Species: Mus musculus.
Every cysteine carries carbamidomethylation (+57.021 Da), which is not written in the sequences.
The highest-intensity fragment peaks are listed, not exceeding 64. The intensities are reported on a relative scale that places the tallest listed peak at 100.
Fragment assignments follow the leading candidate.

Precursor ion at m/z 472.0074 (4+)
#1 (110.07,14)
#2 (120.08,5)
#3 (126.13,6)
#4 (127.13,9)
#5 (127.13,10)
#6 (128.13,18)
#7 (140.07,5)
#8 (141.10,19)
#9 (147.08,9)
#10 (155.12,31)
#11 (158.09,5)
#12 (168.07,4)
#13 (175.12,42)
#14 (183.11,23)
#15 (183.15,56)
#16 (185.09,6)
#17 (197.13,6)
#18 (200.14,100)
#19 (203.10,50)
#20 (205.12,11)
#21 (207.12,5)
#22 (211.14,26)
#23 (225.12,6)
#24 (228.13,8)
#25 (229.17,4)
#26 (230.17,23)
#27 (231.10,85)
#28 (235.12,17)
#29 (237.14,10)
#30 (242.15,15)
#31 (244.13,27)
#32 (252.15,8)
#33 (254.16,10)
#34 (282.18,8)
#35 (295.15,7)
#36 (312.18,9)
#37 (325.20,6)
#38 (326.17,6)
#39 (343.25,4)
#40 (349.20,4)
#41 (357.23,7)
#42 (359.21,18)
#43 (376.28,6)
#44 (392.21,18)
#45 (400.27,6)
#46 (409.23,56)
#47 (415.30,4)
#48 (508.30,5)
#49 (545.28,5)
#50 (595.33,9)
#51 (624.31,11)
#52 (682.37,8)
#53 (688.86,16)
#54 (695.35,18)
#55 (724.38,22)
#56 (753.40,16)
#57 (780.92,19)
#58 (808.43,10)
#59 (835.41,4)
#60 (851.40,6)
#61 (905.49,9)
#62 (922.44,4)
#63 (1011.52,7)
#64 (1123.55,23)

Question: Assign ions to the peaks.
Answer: {"175.12": "y1+ +R", "312.18": "y2+ +H", "409.23": "y3+ +P", "205.12": "y3++", "508.30": "y4+ +V", "595.33": "y5+ +S", "682.37": "y6+ +S", "753.40": "y7+ +A", "1123.55": "y11+", "688.86": "y13++ +PR", "724.38": "y14++ +A", "780.92": "y15++ +L", "228.13": "b2+ +NI", "158.09": "y1-NH3+", "295.15": "y2-NH3+", "392.21": "y3-NH3+", "851.40": "y8-NH3+", "200.14": "a2+", "282.18": "int. PLA", "325.20": "int. APR", "624.31": "int. PRPGTN[Deamidated]", "110.07": "immonium H"}

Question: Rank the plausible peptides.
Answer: {"NIPLAPRPGTN[Deamidated]ASSVPHR": "secure, 99%"}